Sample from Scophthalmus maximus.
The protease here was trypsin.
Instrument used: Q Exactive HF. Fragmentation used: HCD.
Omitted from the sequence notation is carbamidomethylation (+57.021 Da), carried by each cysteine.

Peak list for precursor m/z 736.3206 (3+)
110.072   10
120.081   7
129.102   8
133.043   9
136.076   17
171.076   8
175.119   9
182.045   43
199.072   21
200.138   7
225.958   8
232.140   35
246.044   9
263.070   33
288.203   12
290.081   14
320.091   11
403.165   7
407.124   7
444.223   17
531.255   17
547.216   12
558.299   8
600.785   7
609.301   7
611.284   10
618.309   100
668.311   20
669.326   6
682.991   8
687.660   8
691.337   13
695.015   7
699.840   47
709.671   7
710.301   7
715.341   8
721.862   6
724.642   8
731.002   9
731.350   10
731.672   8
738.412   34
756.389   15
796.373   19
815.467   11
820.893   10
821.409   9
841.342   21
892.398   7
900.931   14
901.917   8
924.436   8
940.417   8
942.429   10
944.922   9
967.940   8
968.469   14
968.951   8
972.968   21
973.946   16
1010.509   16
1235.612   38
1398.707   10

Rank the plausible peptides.
DM[+15.9949]GSCEIYPQTIQHSPN[+0.9840]GR - confident, 99%

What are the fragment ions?
110.072: Imm-H, 133.043: Imm-C(cam), 136.076: Imm-Y, 175.119: y1+, 199.072: b2-CH4SO+, 232.140: y2+, 263.070: b2+, 290.081: internal-CE, 320.091: b3+, 403.165: internal-CEI, 407.124: b4+, 444.223: y4+, 531.255: y5+, 609.301: y11-H2O++, 618.309: y11++, 668.311: y6+, 691.337: y12-NH3++, 699.840: y12++, 756.389: y13++, 796.373: y7+, 820.893: y14++, 892.398: y15-NH3++, 900.931: y15++, 1010.509: y9+, 1235.612: y11+